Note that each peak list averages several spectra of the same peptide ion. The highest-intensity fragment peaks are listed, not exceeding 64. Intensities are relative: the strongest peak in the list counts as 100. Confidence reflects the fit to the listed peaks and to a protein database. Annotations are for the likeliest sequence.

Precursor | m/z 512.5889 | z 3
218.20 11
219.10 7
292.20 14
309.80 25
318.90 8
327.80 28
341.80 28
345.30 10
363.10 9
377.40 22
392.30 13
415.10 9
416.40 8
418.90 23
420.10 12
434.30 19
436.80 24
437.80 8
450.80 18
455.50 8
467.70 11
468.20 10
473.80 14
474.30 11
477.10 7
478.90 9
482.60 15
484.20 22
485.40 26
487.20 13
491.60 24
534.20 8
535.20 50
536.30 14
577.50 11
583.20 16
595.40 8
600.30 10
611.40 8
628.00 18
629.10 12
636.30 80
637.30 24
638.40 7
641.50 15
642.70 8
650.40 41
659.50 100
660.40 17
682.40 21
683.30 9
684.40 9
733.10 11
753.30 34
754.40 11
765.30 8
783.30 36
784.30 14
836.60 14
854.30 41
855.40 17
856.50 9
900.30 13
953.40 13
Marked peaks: 535.20 [y5], 636.30 [y6], 783.30 [y7], 392.30 [y7 2+], 854.30 [y8], 953.40 [y9], 477.10 [y9 2+], 659.50 [y13 2+], 733.10 [y14 2+], 484.20 [b5], 583.20 [b6], 292.20 [b6 2+], 341.80 [b7 2+], 753.30 [b8], 377.40 [b8 2+], 900.30 [b9], 450.80 [b9 2+], 650.40 [y13-H2O 2+], 595.40 [y11 2+ or b12 2+], 536.30 [y5 isotope], 637.30 [y6 isotope], 754.40 [b8 isotope], 784.30 [y7 isotope], 855.40 [y8 isotope]
Peptide call: AM(ox)GAHVVAFTTSEAK
Confidence in the match: very strong
Alternatives: n/a
Mods: oxidation on M2
Protein: Aldehyde reductase YahK (yahK, P75691)
Organism: Escherichia coli
Order not shown by the fragments: G3-H5, T11-K15

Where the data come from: The sample derives from Escherichia coli. Spectra were acquired by CID fragmentation. Fragment masses are of low resolution, good to about 0.5 m/z.